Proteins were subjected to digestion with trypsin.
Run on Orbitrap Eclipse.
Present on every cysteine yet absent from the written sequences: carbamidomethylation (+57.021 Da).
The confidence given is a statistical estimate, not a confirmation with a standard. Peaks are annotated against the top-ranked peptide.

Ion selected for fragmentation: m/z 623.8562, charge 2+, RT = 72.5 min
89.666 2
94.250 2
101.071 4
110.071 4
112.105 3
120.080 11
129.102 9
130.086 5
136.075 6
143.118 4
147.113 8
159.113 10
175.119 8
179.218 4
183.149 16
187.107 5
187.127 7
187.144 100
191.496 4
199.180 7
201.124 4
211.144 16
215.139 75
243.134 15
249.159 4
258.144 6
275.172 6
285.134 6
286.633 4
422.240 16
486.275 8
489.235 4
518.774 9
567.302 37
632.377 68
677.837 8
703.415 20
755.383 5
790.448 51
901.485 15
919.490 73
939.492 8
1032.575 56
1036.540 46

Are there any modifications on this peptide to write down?
No, nothing to report.

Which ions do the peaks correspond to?
a2 = 187.144; b2 = 215.139; y8 = 919.490; y5 = 632.377; y9 = 1032.575; y7 = 790.448; y6 = 703.415; int PL-28 = 183.149; y3 = 422.240; int PL = 211.144; int IE = 243.134; y8-18 = 901.485; imm(F) = 120.080; y1-18 = 129.102; y1 = 147.113; int PLFQ = 486.275; y2 = 275.172; y2-17 = 258.144; y1-17 = 130.086; imm(Q) = 101.071

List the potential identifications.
{"TLIESAPLFQK": "confident"}